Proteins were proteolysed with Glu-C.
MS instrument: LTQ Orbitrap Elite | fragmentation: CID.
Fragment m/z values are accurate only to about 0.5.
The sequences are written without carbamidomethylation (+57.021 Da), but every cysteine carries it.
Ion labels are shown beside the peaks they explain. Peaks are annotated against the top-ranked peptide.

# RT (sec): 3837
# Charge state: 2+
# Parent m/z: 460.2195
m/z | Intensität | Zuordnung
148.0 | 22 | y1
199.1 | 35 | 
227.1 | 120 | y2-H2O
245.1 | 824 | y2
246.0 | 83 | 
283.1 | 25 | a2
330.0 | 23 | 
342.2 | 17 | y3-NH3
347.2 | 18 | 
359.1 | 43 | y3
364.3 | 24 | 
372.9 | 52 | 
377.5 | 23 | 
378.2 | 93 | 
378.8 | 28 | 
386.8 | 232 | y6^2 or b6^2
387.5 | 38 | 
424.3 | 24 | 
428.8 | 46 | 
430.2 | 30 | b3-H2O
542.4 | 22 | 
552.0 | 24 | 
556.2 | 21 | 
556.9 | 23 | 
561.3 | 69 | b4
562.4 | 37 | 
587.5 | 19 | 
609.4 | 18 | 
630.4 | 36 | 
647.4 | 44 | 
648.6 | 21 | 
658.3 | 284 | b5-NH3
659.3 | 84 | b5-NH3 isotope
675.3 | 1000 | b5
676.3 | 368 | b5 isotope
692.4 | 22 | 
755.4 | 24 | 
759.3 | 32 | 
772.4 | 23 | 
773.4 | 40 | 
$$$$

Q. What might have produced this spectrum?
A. FYHLNPE - very high, 99%

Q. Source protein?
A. Putative leucine--tRNA ligase, cytoplasmic (lrs1, Q10490), residues 440 to 446.

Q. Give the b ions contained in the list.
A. b4 and b5.